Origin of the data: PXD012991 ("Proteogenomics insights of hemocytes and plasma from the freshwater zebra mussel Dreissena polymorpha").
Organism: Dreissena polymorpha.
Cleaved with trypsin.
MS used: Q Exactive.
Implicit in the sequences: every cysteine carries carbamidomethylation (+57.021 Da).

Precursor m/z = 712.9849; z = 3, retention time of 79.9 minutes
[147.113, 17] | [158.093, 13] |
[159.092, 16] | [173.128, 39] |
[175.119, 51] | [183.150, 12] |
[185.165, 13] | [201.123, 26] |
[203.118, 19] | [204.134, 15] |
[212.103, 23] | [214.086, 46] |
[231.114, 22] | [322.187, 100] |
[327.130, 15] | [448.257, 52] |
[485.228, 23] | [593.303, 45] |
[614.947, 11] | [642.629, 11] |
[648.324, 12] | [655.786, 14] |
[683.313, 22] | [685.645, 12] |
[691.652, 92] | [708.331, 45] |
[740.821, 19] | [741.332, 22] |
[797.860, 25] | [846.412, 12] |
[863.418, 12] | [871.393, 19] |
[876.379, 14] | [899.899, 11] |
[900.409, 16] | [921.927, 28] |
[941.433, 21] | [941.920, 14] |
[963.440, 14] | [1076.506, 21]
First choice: FM[Oxidation]TFGNIPVPGVDDAAEFR plus a calcium ion in place of two protons (+37.947 Da), site not determined [0.40]
Measured neutral mass: 2135.933 Da
Peaks accounted for:
158.093  y1-NH3
175.119  y1
231.114  b2-CH4SO
322.187  y2
593.303  y5
614.947  y17³⁺
655.786  y12²⁺
691.652  parent-CH4SO³⁺
708.331  y6
797.860  y15²⁺
871.393  y16²⁺
921.927  y17²⁺